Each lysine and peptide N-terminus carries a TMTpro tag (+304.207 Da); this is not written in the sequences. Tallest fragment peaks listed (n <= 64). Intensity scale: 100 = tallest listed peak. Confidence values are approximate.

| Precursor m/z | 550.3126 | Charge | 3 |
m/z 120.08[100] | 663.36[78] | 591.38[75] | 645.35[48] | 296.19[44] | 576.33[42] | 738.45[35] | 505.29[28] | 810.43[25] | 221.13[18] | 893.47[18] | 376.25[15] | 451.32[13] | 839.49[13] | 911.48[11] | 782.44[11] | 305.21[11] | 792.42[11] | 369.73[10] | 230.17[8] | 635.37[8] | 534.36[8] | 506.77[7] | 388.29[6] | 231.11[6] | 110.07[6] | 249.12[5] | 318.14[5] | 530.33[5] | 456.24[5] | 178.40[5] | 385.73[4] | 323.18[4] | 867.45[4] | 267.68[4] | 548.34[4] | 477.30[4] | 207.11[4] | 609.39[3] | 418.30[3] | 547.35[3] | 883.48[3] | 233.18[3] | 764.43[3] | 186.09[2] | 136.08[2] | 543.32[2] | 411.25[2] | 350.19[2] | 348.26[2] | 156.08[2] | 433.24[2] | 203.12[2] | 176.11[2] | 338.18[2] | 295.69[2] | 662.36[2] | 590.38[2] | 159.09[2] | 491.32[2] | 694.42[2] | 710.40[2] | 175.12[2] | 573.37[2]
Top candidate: AEASFTFGT(-18.01)K
Posterior probability: 90%
Modified residues: dehydration on T9
Mass error: +2.6 ppm
Protein match: Nucleoporin NUP2 (NUP2, P32499)
Residues: 281-290
Taxon: Saccharomyces cerevisiae
Residues the ladder does not order: none
Fragment annotation: 451.32: y1; 534.36: y2; 267.68: y2^2+; 591.38: y3; 296.19: y3^2+; 738.45: y4; 369.73: y4^2+; 839.49: y5; 376.25: b1; 505.29: b2; 576.33: b3; 663.36: b4; 810.43: b5; 911.48: b6; 573.37: y3-18; 411.25: y5-18^2+; 645.35: b4-18; 792.42: b5-18; 893.47: b6-18; 348.26: a1; 477.30: a2; 548.34: a3; 635.37: a4; 782.44: a5; 883.48: a6; 221.13: int FT-28; 231.11: int FT-18; 249.12: int FT; 120.08: imm. F; 305.21: tag ion

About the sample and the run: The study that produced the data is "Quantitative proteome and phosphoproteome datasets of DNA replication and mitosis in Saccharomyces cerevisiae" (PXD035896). The sample under study is from Saccharomyces cerevisiae. The sample: strain: W303; material: cells; genotype: wild type; medium: YEPD (yeast extract, peptone, glucose); method: TMT isobaric labelling. Proteolysis was carried out with trypsin. The data were collected using HCD fragmentation.